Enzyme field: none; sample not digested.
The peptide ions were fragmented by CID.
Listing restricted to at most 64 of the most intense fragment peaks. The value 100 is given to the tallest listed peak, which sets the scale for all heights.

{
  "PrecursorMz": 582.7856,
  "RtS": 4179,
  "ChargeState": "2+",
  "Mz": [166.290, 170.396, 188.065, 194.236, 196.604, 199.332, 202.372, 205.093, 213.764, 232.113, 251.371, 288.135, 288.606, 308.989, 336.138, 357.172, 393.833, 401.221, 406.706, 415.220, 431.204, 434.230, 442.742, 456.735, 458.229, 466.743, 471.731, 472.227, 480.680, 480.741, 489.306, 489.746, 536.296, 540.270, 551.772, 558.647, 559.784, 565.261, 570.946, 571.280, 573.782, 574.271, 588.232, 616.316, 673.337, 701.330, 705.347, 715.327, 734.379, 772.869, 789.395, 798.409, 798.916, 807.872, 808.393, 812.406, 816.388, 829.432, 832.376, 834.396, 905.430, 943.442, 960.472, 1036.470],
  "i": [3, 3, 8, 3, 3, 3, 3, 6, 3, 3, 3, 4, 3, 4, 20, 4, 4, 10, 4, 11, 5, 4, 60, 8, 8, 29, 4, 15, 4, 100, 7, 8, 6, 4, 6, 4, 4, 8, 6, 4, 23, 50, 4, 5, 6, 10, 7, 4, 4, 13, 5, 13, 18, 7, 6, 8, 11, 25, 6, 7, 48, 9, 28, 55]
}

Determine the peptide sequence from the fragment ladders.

Converting the precursor at m/z 582.7856 (2+) to neutral mass gives 1163.557 Da.

Here is the y series, read from the C-terminus and starting from water plus a proton (19.018):
y1 205.093: +186.075 = W
y2 336.138: +131.045 = M
y 705.347: +369.209 = a gap, left open
y 834.396: +129.049 = E
y 905.430: +71.034 = A
y 1036.470: +131.040 = M
From the last y ion up to MH+: 128.09 = K

b ions in order from the N-terminus, measured from a proton (1.007):
b 616.316: +615.309 = a gap, left open
b 829.432: +213.116 = tentatively G + R, or N + V, order unknown
b 960.472: +131.040 = M
From the last b ion up to MH+ less water: 186.08 = W

Between the cleavages of b 616.316 and y 705.347, by the precursor mass: 156.09 = R

What the steps support is KMAER{213.116}MW; they leave the rest open.

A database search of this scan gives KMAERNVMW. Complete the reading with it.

Gap 213.116 -> NV (213.111)
Whole peptide: calculated 1163.558 Da, measured 1163.557.

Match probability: 99%
Fragment ions:
y1: 205.09
y2: 336.14
b6-NH3^2: 357.17
b7-NH3^2: 406.71
b7^2: 415.22
b8-H2O^2: 471.73
b8-NH3^2: 472.23
b8^2: 480.74
precursor-H2O^2: 573.78
precursor-NH3^2: 574.27
b5: 616.32
y5: 705.35
b7-NH3: 812.41
y6-H2O: 816.39
b7: 829.43
y6: 834.40
y7: 905.43
b8-NH3: 943.44
b8: 960.47
y8: 1036.47